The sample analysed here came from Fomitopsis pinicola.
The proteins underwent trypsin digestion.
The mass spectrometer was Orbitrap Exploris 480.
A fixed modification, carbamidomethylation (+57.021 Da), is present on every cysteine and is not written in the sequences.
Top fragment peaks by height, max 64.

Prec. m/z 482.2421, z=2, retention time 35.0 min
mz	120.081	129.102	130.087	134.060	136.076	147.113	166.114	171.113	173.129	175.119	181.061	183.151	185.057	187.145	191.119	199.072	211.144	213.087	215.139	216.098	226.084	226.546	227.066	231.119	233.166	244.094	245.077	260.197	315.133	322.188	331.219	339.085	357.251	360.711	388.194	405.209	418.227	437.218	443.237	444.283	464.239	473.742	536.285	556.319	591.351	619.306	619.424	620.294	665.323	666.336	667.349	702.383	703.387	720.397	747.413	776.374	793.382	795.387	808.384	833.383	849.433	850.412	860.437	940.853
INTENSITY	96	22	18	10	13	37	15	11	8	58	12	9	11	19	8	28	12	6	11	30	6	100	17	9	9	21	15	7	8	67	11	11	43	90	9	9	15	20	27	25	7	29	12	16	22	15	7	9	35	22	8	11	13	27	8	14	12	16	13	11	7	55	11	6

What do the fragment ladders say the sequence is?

The precursor, m/z 482.2421 with charge state 2+, has neutral mass 962.470 Da.

From the C-terminus, the y series, with water plus one proton (19.018) as its origin:
y1 147.113: +128.095 = K
y2 260.197: +113.084 = L/I
y3 357.251: +97.054 = P
y4 444.283: +87.032 = S
y5 591.351: +147.068 = F
y6 720.397: +129.046 = E
y7 849.433: +129.036 = E
Final y -> MH+: 114.04 = N

The spectrum is assigned to NEEFSPLK, calculated mass 962.471 Da. The ladders do not distinguish L from I.

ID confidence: 0.99
Interpreted peaks: 147.113 y1 | 260.197 y2 | 357.251 y3 | 444.283 y4 | 591.351 y5 | 720.397 y6 | 849.433 y7 | 244.094 b2 | 129.102 y1-H2O | 130.087 y1-NH3 | 702.383 y6-H2O | 226.084 b2-H2O | 227.066 b2-NH3 | 216.098 a2 | 120.081 imm. F